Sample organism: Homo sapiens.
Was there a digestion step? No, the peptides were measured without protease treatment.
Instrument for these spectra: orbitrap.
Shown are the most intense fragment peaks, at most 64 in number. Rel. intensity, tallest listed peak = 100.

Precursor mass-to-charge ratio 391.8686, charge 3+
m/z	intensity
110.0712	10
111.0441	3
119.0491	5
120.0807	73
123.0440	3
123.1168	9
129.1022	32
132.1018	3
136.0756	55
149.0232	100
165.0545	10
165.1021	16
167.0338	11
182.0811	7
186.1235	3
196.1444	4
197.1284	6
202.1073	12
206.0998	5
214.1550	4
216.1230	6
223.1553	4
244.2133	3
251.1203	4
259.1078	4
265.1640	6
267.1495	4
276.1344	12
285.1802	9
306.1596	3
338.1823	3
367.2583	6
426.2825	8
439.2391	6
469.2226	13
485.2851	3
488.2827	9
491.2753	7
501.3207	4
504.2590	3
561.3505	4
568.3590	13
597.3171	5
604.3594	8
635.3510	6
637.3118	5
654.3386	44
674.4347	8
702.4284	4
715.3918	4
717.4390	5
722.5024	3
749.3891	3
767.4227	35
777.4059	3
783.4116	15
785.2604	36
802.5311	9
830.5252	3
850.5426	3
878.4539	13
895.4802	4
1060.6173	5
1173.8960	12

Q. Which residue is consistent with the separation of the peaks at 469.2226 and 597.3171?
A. With a residue mass of 128.0950, lysine (K) matches the gap of 128.0945.

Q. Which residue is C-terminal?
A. Tyrosine, written Y.

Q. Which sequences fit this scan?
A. MFQIGKMRY
Confidence: confident, 99%

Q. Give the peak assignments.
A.
imm(F) 120.0807
imm(Y) 136.0756
y1 182.0811
a2 251.1203
y2 338.1823
y3 469.2226
y4 597.3171
y5-NH3 637.3118
y5 654.3386
y6 767.4227
y7-NH3 878.4539
y7 895.4802

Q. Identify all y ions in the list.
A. y1, y2, y3, y4, y5, y6 and y7.

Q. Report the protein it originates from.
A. Activated RNA polymerase II transcriptional coactivator p15 (SUB1, P53999), residues 63 to 71.

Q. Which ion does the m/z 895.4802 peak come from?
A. m/z 895.4802 corresponds to y7, i.e. the last 7 residues (QIGKMRY), charge 1+.